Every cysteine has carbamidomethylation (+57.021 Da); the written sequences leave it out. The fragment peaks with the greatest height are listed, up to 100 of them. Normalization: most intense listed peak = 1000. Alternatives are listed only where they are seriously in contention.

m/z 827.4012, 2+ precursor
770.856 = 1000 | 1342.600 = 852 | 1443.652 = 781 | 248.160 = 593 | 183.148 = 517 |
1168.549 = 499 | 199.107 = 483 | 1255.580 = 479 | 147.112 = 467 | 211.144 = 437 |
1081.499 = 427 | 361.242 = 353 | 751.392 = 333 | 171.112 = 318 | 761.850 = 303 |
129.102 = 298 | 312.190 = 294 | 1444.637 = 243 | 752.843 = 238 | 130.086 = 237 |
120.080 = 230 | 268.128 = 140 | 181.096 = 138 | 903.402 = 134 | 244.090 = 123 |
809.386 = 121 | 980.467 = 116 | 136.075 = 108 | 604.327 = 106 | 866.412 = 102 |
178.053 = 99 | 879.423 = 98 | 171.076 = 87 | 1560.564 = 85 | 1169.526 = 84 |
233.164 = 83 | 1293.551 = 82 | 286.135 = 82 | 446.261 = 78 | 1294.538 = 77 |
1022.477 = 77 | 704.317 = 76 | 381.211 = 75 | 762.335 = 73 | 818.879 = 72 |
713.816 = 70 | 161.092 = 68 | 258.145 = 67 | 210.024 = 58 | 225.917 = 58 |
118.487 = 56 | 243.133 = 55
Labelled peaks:
| m/z | ion |
|---|---|
| 120.08 | F immonium |
| 129.10 | y1-H2O |
| 130.09 | y1-NH3 |
| 147.11 | y1 |
| 171.11 | int. PT-CO |
| 181.10 | int. PT-H2O |
| 183.15 | a2 |
| 199.11 | int. PT |
| 211.14 | b2 |
| 243.13 | int. EI |
| 244.09 | int. NE |
| 248.16 | y2 |
| 312.19 | b3 |
| 361.24 | y3 |
| 381.21 | b4-H2O |
| 604.33 | y5 |
| 713.82 | y13-NH3++ |
| 751.39 | y6 |
| 761.85 | y14-H2O++ |
| 762.34 | y14-NH3++ |
| 770.86 | y14++ |
| 818.88 | precursor-NH3++ |
| 866.41 | y7 |
| 903.40 | b9 |
| 980.47 | y8 |
| 1081.50 | y9 |
| 1168.55 | y10 |
| 1255.58 | y11 |
| 1293.55 | b12 |
| 1342.60 | y12 |
| 1443.65 | y13 |
Interpretation: LPTSSSTNDFNEITK
Assignment confidence: high, 99%
Modifications: none
Elemental formula: C70H112N18O28
Mass error: -0.9 ppm
From protein: Tiny macrocysts protein C (tmcC, Q5FBC4)
Protein's organism: Dictyostelium discoideum
Observed mass: 1652.788 Da
Order not fixed by the main ion series: N11-E12

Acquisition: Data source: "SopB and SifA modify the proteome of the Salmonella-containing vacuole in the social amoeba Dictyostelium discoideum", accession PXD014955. The study's record names Dictyostelium discoideum and Salmonella enterica subsp. enterica serovar Typhimurium str. 14028S. Experimental condition: fraction: gel slice 1. Protein digestion was performed with trypsin. Instrument and fragmentation method: Q Exactive, HCD.